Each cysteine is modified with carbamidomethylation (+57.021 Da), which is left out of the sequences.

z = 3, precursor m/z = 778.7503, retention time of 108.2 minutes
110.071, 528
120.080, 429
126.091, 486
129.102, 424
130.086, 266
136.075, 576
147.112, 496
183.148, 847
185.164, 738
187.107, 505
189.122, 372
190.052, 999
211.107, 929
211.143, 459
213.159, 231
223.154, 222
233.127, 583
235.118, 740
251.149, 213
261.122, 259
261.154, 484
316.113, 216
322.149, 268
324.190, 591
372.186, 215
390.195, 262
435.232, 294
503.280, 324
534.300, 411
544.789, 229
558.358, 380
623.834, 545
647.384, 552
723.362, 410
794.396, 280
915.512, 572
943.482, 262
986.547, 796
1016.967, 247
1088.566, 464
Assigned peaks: 147.112 y1 +K, 558.358 y5, 915.512 y8 +DEI, 986.547 y9 +A, 623.834 y11(2+) +PY, 213.159 b2 +VI, 534.300 b5 +SPH, 647.384 b6 +I, 1088.566 b10, 544.789 b10(2+), 129.102 y1-18, 130.086 y1-17, 185.164 a2, 316.113 int ADE, 322.149 int SPH, 435.232 int ISPH, 110.071 imm. H, 136.075 imm. Y
Proposed peptide: VISPHIPTENPYADEIANLLK
Confidence: high
Elemental formula: C106H168N26O33
Intensity explained: 44%
Cleavages seen: 8 of 20
Observed mass: 2333.229 Da
Order not fixed by the main ion series: V1-I2, S3-H5, P7-N10, P11-Y12, D14-I16, A17-L20

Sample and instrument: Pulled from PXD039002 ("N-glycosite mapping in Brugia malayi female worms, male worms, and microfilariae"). Source organism: Brugia malayi. The study maps N-linked glycosylation sites across the proteome of the filarial parasite Brugia malayi at three host stages: adult female worms, adult male worms and microfilariae. Tryptic peptides were deglycosylated with PNGase F in 18O water, either without enrichment (total) or after Fbs1-GYR enrichment of N-glycopeptides. Each stage sample was a pooled lysate analysed in technical triplicate. Experimental condition: material: whole worms; time: adult female; treatment: PNGase F deglycosylation in 18O water; extract: total tryptic peptides (no enrichment). Digestion of the proteins employed trypsin. Instrument: Q Exactive, HCD.